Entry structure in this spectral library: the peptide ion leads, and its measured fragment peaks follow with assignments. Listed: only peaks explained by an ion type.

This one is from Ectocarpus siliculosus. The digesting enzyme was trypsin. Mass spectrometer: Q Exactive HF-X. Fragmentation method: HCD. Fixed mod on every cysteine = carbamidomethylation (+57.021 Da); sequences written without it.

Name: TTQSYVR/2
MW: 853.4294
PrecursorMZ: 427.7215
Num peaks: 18
72.082 57 imm(V)
74.061 45 a1
84.045 36 imm(Q-NH3)
101.072 44 imm(Q)
136.076 64 imm(Y)
158.092 11 y1-NH3
175.108 100 a2
175.121 46 y1
185.092 25 b2-H2O
203.103 54 b2
257.162 9 y2-NH3
274.188 19 y2
317.670 45 y5-H2O 2+
437.251 20 y3
524.284 99 y4
634.330 9 y5-H2O
635.316 21 y5-NH3
652.342 82 y5
Confidence in the match: 0.99

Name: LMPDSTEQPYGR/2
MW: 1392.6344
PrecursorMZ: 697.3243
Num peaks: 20
101.071 13 imm(Q)
102.055 12 imm(E)
136.076 12 imm(Y)
175.119 19 y1
217.137 58 a2
232.140 9 y2
245.131 13 b2
300.120 16 internal PDS
492.256 49 y4
530.210 7 internal PDSTE
566.258 17 y10-H2O 2+
575.261 100 y10 2+
620.315 23 y5
640.780 8 y11 2+
658.268 11 internal PDSTEQ
749.354 18 y6
850.407 16 y7
937.434 44 y8
1052.464 31 y9
1149.514 67 y10
Confidence in the match: 0.99